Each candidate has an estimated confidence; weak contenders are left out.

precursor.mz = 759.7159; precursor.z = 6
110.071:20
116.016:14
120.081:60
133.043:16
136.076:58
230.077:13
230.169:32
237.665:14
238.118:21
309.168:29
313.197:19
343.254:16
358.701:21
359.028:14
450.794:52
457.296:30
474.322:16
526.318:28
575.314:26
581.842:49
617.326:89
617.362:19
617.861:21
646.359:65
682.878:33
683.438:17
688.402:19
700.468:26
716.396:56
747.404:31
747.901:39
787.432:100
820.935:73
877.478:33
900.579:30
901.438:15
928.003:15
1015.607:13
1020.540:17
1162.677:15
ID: [+229.1629]-INC[+57.0215]VAPGTIYSQTAVDNYGEMGQTLFEMAFDSIPAK[+229.1629]R [high]
Molecular formula: C195[13C]8H316N48[15N]2O62S3
Theoretical neutral mass: 4552.2482 Da
Error: +0.8 ppm
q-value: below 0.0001
Protein: Peroxisomal trans-2-enoyl-CoA reductase (Pecr, Q99MZ7)
Residues: 196-232
Organism: Mus musculus
Precursor neutral mass: 4552.252 Da
Order not shown by the fragments: P6-M21, G22-Q23, S32-I33, P34-R37
Fragment ions: y4 at 700.468, y6 +SI at 900.579, y6 2+ at 450.794, y7 +D at 1015.607, y8 +F at 1162.677, y8 2+ at 581.842, y9 2+ +A at 617.362, y10 2+ +M at 682.878, y11 2+ +E at 747.404, y12 2+ +F at 820.935, y13 2+ +L at 877.478, y14 2+ +T at 928.003, y16 2+ +GQ at 1020.540, b1 +[+229.1629]-I at 343.254, b2 +N at 457.296, b3 +C[+57.0215] at 617.326, b4 +V at 716.396, b5 +A at 787.432, y4-NH3 at 683.438, a4 at 688.402, internal-DN at 230.077, Imm-F at 120.081, Imm-C(cam) at 133.043, Imm-Y at 136.076, tag ion at 230.169, y9 2+ M+1 at 617.861, y11 2+ M+1 at 747.901

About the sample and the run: The sample under study is from Mus musculus. Digestion: trypsin. These are HCD spectra acquired on Orbitrap Exploris 240.